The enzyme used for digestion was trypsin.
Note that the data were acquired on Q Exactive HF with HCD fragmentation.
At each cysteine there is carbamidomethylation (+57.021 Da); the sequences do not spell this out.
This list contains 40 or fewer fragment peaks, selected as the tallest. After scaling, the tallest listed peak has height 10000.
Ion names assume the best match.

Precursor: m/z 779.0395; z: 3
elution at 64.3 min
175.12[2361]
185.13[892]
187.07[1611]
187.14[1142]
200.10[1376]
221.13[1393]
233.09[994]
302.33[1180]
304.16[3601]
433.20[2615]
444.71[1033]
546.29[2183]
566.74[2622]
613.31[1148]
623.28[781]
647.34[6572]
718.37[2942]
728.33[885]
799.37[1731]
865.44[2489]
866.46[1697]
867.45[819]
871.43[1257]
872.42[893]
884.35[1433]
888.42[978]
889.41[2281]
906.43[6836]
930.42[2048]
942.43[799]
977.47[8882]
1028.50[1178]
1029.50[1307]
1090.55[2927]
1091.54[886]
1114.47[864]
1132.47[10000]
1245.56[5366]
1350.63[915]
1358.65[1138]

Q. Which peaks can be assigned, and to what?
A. {"175.12": "y_1 +R", "304.16": "y_2 +E", "433.20": "y_3 +E", "546.29": "y_4 +L", "647.34": "y_5 +T", "906.43": "y_7 +QM", "977.47": "y_8 +A", "1090.55": "y_9 +L", "613.31": "b_5", "728.33": "b_6 +D", "799.37": "b_7 +A", "930.42": "b_8 +M", "1132.47": "b_10 +SD", "566.74": "b_10^2", "1245.56": "b_11 +I", "623.28": "b_11^2", "1358.65": "b_12 +L", "888.42": "y_7-H2O", "889.41": "y_7-NH3", "444.71": "y_7-H2O^2", "1114.47": "b_10-H2O", "221.13": "a_2", "185.13": "int(LA)", "187.07": "int(DA)", "200.10": "int(AQ)"}

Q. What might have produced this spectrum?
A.
- TFNLHDAMSDILAQMTLEER (prob. 99%)

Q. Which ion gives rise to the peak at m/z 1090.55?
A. Identity of m/z 1090.55: y_9 - the last 9 residues (LAQMTLEER), charge 1+.

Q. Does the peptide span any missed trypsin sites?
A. Missed sites: 0.

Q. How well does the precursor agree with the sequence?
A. The error is -0.7 ppm relative to the theoretical m/z of 779.0401.